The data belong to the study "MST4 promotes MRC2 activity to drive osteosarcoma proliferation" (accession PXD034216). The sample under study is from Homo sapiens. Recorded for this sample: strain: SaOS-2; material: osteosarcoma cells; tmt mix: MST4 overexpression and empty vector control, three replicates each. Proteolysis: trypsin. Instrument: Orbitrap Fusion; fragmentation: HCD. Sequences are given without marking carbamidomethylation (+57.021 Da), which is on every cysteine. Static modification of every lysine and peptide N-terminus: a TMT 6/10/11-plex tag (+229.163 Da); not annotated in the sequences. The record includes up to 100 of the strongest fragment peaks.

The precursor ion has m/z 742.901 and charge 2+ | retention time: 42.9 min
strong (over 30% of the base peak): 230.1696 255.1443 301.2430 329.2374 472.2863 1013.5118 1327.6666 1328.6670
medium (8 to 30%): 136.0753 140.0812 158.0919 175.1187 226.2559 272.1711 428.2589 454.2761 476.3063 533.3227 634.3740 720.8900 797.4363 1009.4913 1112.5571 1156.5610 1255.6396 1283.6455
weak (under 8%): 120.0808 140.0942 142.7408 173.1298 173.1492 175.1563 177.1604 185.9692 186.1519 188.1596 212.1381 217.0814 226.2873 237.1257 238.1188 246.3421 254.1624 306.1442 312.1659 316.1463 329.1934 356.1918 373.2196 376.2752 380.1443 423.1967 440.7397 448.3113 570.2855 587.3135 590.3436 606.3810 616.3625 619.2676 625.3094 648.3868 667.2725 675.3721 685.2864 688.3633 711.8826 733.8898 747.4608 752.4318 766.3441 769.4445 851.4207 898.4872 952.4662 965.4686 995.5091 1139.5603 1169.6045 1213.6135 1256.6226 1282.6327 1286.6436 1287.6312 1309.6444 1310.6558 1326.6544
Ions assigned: 120.08 -> imm F, 136.08 -> imm Y, 158.09 -> y1-NH3, 175.12 -> y1, 217.08 -> internal TD, 230.17 -> tag ion, 254.16 -> y2-H2O, 255.14 -> y2-NH3, 272.17 -> y2, 301.24 -> a1, 306.14 -> internal FGT, 329.24 -> b1, 356.19 -> y3-NH3, 373.22 -> y3, 380.14 -> internal YTD, 448.31 -> a2, 454.28 -> y4-H2O, 472.29 -> y4, 476.31 -> b2, 533.32 -> b3, 570.29 -> y5-NH3, 587.31 -> y5, 606.38 -> a4, 616.36 -> b4-H2O, 634.37 -> b4, 688.36 -> y6, 733.89 -> precursor-H2O(2+), 769.44 -> a5, 797.44 -> b5, 851.42 -> y7, 898.49 -> b6, 952.47 -> y8, 995.51 -> b7-H2O, 1009.49 -> y9, 1013.51 -> b7, 1156.56 -> y10
Putative peptide: VFGTYTDVTPR
Reliability: 0.99
Other possibilities: none close
Modifications: only the fixed ones
Formula: C65[13C]4H106N15[15N]O20
Matched intensity: 67%
Bond coverage: 10 of 10
Precursor neutral mass: 1483.787 Da